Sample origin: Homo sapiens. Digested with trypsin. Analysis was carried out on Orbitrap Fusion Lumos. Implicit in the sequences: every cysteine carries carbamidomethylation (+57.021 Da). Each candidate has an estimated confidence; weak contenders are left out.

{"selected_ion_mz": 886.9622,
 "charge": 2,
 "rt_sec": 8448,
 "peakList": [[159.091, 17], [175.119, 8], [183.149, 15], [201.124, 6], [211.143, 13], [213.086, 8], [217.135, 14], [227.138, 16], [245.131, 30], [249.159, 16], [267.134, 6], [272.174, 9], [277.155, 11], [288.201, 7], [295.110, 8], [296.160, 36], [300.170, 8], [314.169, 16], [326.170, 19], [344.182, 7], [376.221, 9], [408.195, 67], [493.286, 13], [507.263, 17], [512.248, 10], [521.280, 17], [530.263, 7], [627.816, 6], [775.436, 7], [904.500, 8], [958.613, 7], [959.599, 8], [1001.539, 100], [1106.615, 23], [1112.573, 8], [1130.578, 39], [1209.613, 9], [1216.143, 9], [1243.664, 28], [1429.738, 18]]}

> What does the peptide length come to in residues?
A total of 15 residues.

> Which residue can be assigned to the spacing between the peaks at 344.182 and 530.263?
Spacing 186.081 -> tryptophan (W), residue mass 186.079.

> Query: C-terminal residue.
R = arginine.

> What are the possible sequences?
ETIWLEPEVLFSGPR, 0.99

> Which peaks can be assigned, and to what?
imm. W 159.09 | y1 175.12 | b2-H2O 213.09 | y2 272.17 | int IW 300.17 | b3-H2O 326.17 | b3 344.18 | b4-H2O 512.25 | b4 530.26 | y7 775.44 | y8 904.50 | y9 1001.54 | y10-H2O 1112.57 | y10 1130.58 | y11 1243.66 | y12 1429.74

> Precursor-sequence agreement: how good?
Compared with the calculated m/z (886.9645), the error amounts to -2.6 ppm.